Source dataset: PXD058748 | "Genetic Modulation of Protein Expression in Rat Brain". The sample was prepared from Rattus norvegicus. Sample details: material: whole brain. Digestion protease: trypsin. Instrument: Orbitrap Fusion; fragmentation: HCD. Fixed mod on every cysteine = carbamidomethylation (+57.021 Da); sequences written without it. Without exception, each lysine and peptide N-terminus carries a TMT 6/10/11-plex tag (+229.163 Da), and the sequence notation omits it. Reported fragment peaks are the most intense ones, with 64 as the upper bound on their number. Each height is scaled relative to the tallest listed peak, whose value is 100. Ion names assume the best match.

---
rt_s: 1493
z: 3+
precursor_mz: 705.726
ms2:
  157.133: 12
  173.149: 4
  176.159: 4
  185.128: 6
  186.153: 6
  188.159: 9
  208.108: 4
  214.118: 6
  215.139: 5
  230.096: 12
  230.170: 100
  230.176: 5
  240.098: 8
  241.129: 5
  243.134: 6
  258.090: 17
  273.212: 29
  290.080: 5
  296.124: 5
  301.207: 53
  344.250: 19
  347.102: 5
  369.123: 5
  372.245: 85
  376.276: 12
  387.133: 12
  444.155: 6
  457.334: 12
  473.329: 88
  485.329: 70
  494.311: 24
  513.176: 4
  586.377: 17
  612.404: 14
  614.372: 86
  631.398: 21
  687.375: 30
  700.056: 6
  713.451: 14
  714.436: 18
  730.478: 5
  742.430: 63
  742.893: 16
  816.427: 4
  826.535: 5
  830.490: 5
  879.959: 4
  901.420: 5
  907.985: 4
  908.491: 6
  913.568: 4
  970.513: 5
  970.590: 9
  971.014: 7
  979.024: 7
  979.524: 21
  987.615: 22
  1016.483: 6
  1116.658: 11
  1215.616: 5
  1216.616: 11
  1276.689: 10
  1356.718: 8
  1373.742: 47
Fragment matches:
376.276,y1
473.329,y2
730.478,y4
987.615,y7
494.311,y7 2+
1116.658,y8
1276.689,y9
1373.742,y10
687.375,y10 2+
907.985,y14 2+
301.207,b1
372.245,b2
485.329,b3
614.372,b4
742.430,b5
612.404,y3-NH3
713.451,y4-NH3
826.535,y5-NH3
913.568,y6-NH3
970.590,y7-NH3
1356.718,y10-NH3
742.893,y11-NH3 2+
273.212,a1
344.250,a2
457.334,a3
586.377,a4
714.436,a5
700.056,parent-NH3 3+
157.133,AL-CO internal
185.128,AL internal
215.139,LT internal
230.096,PC-CO internal
243.134,LE internal
258.090,PC internal
290.080,CE internal
347.102,CEG internal
369.123,PCE-H2O internal
387.133,PCE internal
444.155,PCEG internal
230.170,tag ion
908.491,y14 2+ isotope
Putative IDs:
- AALEQPCEGSLTRPK: firm, 99%
Chemical formula: C85[13C]8H157N23[15N]2O28S | Backbone bonds with an ion: 11 of 14 | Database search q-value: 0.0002 | Protein: Complexin-2 (Cplx2, P84087) | Protein positions: 84-98 | Protein's organism: Rattus norvegicus | Measured neutral mass: 2114.156 Da | Order not fixed by the main ion series: G9-L11, T12-R13